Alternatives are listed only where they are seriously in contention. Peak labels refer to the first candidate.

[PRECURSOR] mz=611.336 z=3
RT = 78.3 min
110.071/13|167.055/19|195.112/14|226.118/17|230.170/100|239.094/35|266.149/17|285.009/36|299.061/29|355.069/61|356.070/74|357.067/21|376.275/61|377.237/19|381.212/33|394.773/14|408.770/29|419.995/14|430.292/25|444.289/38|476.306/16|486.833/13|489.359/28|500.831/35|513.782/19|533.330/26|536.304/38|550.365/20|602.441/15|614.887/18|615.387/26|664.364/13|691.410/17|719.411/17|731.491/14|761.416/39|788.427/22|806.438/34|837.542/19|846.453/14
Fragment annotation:
230.170 → cleaved tag
266.149 → internal PPA
376.275 → y1
377.237 → b1
381.212 → y4^2
476.306 → b2
513.782 → y7^2
533.330 → b3
536.304 → y2
664.364 → y3
691.410 → a4
719.411 → b4
761.416 → y4
788.427 → b5-18
806.438 → b5
Best match: [TMT6plex]-FVGWSPPAPQC[Carbamidomethyl]K[TMT6plex]
Reliability: very high
Alternative assignments: n/a
Modified residues: a TMT 6/10/11-plex tag on the N-terminus, carbamidomethylation on C11 and a TMT 6/10/11-plex tag on K12 | Matched intensity: 42% | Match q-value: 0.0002 | Protein: Sushi domain-containing protein (G3N0S9) | Protein's organism: Bos taurus | Order taken from the database: P6-A8

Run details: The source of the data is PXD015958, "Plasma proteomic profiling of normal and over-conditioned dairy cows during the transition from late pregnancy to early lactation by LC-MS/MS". Sample from Bos taurus. Experimental condition: strain: Holstein; material: blood plasma. The proteins had been digested by trypsin. Analysis was carried out on Q Exactive Plus.